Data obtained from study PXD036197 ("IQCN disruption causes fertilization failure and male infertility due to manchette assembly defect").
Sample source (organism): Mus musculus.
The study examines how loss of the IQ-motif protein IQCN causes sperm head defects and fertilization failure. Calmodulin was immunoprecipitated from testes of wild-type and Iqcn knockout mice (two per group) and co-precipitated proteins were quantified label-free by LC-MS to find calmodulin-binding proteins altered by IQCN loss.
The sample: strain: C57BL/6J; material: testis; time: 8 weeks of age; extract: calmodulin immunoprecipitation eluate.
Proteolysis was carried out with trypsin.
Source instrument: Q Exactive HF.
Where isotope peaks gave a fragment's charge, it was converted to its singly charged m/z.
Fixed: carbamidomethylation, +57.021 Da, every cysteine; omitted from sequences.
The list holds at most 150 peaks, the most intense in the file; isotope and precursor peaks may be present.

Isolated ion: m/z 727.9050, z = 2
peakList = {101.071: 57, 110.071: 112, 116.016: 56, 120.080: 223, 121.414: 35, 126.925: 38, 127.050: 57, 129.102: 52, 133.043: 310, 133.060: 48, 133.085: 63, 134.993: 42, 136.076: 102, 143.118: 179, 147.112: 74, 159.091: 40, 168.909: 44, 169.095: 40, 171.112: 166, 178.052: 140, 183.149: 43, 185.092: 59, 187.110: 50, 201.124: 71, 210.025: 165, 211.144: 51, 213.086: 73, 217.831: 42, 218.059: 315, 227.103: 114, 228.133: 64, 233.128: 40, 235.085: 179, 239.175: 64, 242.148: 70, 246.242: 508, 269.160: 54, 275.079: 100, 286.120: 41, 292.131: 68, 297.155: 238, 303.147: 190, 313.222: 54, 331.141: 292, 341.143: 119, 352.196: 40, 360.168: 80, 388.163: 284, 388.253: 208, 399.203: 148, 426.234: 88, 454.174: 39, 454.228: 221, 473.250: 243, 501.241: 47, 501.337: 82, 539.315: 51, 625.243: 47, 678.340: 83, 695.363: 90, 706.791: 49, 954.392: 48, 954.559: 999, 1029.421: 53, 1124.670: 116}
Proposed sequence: GLCGIPENLIGALK
Probability correct: 0.99
Molecular formula: C64H111N17O19S
Calculated mass: 1453.7963 Da
Explained intensity: 48%
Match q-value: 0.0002
Specificity: one end was not made by the enzyme
Order not shown by the fragments: G1-L2, P6-L9, G11-L13
Peak labels: y1-H2O at 129.102 | imm. C(cam) at 133.043 | a2 at 143.118 | y1 at 147.112 | b2 at 171.112 | internal IGA at 242.148 | a3 at 303.147 | y3-H2O at 313.222 | b3 at 331.141 | internal PEN at 341.143 | a4 at 360.168 | b4 at 388.163 | y4 at 388.253 | internal IPEN at 454.228 | a5 at 473.250 | b5 at 501.241 | y5 at 501.337 | y9 at 954.559 | y11 at 1124.670